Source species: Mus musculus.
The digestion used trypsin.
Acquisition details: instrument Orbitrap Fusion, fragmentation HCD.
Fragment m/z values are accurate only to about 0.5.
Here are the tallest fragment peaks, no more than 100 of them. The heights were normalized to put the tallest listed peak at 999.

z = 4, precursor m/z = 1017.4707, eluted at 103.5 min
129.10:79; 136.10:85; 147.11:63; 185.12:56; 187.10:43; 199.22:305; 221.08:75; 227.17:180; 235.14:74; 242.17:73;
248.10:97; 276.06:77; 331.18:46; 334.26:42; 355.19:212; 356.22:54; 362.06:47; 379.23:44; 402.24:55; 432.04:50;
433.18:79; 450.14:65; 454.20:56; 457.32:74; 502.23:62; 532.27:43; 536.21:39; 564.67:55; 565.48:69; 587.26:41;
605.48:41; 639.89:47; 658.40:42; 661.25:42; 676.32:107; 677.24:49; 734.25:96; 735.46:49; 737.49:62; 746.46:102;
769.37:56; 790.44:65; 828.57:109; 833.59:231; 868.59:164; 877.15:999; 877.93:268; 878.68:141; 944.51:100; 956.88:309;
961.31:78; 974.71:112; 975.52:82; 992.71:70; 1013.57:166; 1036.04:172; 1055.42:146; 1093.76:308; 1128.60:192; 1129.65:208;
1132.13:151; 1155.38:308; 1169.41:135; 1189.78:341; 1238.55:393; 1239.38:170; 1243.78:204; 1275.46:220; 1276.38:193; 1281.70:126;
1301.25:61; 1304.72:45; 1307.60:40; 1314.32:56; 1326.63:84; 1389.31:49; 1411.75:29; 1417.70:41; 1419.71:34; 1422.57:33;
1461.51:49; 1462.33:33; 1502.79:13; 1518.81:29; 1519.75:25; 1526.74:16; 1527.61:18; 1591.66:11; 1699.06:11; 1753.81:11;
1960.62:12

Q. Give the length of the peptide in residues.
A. 35 residues.

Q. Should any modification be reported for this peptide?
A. No.

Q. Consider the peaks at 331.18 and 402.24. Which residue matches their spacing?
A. Here the gap is 71.06, a match for alanine (A) with its residue mass of 71.04.

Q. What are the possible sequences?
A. LIQFCAIDELGTNYPKDMFDPHGWSEDSYYEALAK
How sure: 98%

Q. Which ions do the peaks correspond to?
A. 147.11 = y1 | 331.18 = y3 | 402.24 = y4 | 944.51 = y8 | 1275.46 = y11 | 1518.81 = y13 | 828.57 = y14²⁺ | 877.15 = y15²⁺ | 1243.78 = y21²⁺ | 974.71 = y25³⁺ | 1055.42 = y27³⁺ | 1093.76 = y28³⁺ | 1238.55 = y32³⁺ | 227.17 = b2 | 355.19 = b3 | 502.23 = b4 | 676.32 = b6 | 1304.72 = b12 | 961.31 = b17²⁺ | 129.10 = y1-H2O | 587.26 = b5-H2O | 658.40 = b6-H2O | 1128.60 = b10-H2O | 1129.65 = b10-NH3 | 199.22 = a2 | 136.10 = immonium Y | 356.22 = b3 13C | 1276.38 = y11 13C | 1519.75 = y13 13C

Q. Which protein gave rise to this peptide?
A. SAP30-binding protein (Sap30bp, Q02614), residues 168 to 202.

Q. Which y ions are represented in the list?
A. y1, y3, y4, y8, y11, y13, y14, y15, y21, y25, y27, y28 and y32.

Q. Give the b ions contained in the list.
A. b2, b3, b4, b6, b12 and b17.